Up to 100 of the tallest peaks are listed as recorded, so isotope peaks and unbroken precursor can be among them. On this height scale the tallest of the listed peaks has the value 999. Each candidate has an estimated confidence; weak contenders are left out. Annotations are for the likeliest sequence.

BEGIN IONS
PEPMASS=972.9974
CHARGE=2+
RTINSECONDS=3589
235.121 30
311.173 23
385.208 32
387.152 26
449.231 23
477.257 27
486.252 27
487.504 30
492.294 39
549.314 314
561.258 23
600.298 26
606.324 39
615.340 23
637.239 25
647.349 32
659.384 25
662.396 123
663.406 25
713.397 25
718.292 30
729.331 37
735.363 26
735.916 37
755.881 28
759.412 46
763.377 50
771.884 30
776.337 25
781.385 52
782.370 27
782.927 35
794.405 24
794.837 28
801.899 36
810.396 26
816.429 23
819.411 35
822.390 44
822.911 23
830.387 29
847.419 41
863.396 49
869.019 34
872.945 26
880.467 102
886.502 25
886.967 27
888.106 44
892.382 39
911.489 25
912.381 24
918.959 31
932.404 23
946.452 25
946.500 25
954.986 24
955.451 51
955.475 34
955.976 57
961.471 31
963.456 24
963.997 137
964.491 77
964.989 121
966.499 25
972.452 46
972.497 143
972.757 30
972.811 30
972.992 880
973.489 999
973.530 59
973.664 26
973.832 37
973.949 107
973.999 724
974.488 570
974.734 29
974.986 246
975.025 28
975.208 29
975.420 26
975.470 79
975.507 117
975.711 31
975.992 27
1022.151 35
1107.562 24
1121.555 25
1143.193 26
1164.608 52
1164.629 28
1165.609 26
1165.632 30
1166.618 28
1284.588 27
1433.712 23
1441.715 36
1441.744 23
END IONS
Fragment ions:
385.208 → b4-H2O
486.252 → b5-H2O
492.294 → y4
549.314 → y5
600.298 → b6-H2O
662.396 → y6
663.406 → y6 isotope
763.377 → b7-H2O
771.884 → y13^2
781.385 → b7
872.945 → y15^2
880.467 → y7
963.997 → precursor-H2O^2
964.491 → precursor-H2O^2 isotope
964.989 → precursor-H2O^2 2nd isotope
972.992 → precursor^2
973.489 → precursor^2 isotope
1164.608 → y10
1165.609 → y10 isotope
1166.618 → y10 2nd isotope
1441.715 → y12
Peptide: LSTTTNYGQVW[+31.9898]IGGFIR
P(correct): 90%
Alternatives: none
PTMs: dioxidation on W11 | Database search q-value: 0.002 | Protein: PRG3 protein (PRG3, A4IFU0) | Species: Bos taurus

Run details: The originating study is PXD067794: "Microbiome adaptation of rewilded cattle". The sample was prepared from Bos taurus. The study examines the gut microbiome of a herd of rewilded cattle foraging on forest plants, grasses and seaweeds, using metagenomics, metaproteomics and plant DNA sequencing. Faecal samples from one collection period were analysed by metaproteomics to see which forages are digested and how microbial functions look. Microbial cells washed off faeces with tert-butanol/Tween buffer, bead-beaten in SDS lysis buffer, cleaned by SDS-PAGE, in-gel trypsin digestion; nano-LC-MS/MS on a timsTOF Pro. Sample conditions: material: feces; setting: rewilded free-ranging herd, forest and coastal foraging; extract: microbial cell protein, in-gel tryptic digest. The digestion used trypsin. Acquired on timsTOF Pro.